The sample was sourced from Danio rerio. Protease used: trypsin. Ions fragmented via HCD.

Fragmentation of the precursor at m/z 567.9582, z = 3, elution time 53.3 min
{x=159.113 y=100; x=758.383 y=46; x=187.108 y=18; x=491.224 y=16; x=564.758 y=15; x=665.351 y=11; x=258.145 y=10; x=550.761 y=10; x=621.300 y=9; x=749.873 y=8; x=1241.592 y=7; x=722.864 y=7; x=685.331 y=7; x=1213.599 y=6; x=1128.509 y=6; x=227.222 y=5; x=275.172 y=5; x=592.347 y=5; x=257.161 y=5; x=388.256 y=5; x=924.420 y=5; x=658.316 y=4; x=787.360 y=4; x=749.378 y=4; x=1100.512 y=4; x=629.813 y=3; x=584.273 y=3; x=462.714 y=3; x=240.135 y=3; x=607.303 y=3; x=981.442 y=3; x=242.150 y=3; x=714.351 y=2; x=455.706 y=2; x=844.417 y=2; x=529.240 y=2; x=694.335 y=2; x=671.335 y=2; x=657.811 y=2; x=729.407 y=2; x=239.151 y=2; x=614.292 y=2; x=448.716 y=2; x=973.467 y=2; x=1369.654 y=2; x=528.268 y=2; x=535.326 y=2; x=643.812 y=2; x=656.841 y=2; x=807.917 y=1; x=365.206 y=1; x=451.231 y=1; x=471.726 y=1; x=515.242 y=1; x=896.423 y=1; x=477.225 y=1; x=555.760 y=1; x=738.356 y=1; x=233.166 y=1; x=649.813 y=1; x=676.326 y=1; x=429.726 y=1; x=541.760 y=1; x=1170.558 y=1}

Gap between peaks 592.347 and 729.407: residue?
The gap equals 137.060 and corresponds to histidine (H), which has a residue mass of 137.059.

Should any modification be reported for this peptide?
No reportable modification.

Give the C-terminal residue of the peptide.
K = lysine.

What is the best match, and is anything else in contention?
SVADSIRDEHGFLQK
Estimated confidence: confident, 99%

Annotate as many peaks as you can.
a_2 = 159.11 | b_2 = 187.11 | b_3-H2O = 240.14 | int LQ = 242.15 | y_2-H2O = 257.16 | b_3 = 258.15 | y_2 = 275.17 | y_6(2+) = 365.21 | y_3 = 388.26 | y_7(2+) = 429.73 | y_4 = 535.33 | b_10(2+) = 555.76 | b_11(2+) = 584.27 | y_5 = 592.35 | y_11-NH3(2+) = 656.84 | b_12(2+) = 657.81 | y_11(2+) = 665.35 | b_13(2+) = 714.35 | y_12(2+) = 722.86 | y_6 = 729.41 | y_13-H2O(2+) = 749.38 | y_13-NH3(2+) = 749.87 | y_13(2+) = 758.38 | y_14(2+) = 807.92 | b_8 = 844.42 | b_9 = 973.47